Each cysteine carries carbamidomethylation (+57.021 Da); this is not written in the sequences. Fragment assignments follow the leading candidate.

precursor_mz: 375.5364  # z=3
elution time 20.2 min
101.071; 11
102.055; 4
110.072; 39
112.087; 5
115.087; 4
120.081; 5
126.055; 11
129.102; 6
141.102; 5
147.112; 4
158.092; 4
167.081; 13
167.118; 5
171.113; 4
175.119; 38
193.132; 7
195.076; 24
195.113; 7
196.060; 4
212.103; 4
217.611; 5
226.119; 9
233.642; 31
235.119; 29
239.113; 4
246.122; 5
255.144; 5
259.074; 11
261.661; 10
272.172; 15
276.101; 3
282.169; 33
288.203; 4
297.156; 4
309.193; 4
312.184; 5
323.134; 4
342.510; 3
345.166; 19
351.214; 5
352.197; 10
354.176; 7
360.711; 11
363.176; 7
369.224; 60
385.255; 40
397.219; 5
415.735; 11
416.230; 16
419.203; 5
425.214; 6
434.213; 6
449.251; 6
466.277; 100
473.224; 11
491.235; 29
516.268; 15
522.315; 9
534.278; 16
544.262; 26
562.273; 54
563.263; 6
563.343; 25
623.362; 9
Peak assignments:
mz,ion
175.119,y1
272.172,y2
369.224,y3
466.277,y4
233.642,y4++
282.169,y5++
235.119,b2
363.176,b3
434.213,b4
217.611,b4++
491.235,b5
246.122,b5++
562.273,b6
158.092,y1-NH3
255.144,y2-NH3
351.214,y3-H2O
352.197,y3-NH3
449.251,y4-NH3
345.166,b3-H2O
473.224,b5-H2O
544.262,b6-H2O
534.278,a6
167.118,int PP-CO
195.113,int PP
226.119,int PQ
297.156,int PQA
354.176,int PQAG
425.214,int PQAGA
101.071,Q immonium
110.072,H immonium
112.087,R-NH3 immonium
Putative IDs: {"HPQAGAPPPPR": 0.99}
Theoretical neutral mass: 1123.5887 Da | Share of listed intensity explained: 67% | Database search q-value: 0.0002 | Taxon: Mus musculus | Measured neutral mass: 1123.587 Da | Order taken from the database: H1-P2

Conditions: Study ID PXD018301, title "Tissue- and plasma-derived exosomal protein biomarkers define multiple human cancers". Organisms in this study: Homo sapiens and Mus musculus. The sample: strain: 4T1 (breast cancer cell line); material: exosomes from cell culture supernatant; extract: sequential ultracentrifugation, tryptic digest. Digestion enzyme: trypsin. Fragmented by HCD.